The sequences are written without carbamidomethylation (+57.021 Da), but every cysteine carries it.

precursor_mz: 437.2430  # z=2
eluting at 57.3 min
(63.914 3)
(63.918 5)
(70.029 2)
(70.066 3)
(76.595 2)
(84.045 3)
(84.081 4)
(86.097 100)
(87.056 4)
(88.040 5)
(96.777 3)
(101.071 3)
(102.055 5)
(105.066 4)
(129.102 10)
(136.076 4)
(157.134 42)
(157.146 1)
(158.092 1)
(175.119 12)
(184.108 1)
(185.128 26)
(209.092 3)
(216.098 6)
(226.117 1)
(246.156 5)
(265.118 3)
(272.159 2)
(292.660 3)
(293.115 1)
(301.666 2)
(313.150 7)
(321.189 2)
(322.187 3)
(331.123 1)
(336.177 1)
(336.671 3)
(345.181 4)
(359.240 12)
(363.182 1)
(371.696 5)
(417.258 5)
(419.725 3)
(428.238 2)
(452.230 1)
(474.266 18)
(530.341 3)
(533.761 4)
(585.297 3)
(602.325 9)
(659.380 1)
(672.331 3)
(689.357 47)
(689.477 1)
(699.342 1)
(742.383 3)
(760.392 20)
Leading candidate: LASQDLAR - very strong, 99%
PTMs: none; Theoretical neutral mass: 872.4716 Da; Precursor error: -0.2 ppm; Intensity explained: 79%; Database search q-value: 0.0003; Order not fixed by the main ion series: none
Annotated peaks: 86.10 immonium L/I | 689.36 y6 | 157.13 a2 | 185.13 b2 | 760.39 y7 | 474.27 y4 | 359.24 y3 | 175.12 y1 | 602.33 y5 | 216.10 SQ internal | 371.70 y7-18^2+ | 88.04 immonium D | 246.16 y2 | 345.18 y6^2+ | 101.07 immonium Q | 585.30 y5-17 | 336.67 y6-17^2+ | 84.05 immonium Q-17 | 292.66 y5-18^2+ | 672.33 y6-17 | 742.38 y7-18 | 428.24 precursor-18^2+ | 301.67 y5^2+ | 272.16 b3 | 336.18 y6-18^2+ | 331.12 SQD internal | 158.09 y1-17

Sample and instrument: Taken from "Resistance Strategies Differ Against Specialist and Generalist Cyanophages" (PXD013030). Recorded for this sample: organism: Synechococcus; treatment: cyanophage infection. Proteins were digested with trypsin. Spectra were recorded on Q Exactive using HCD fragmentation.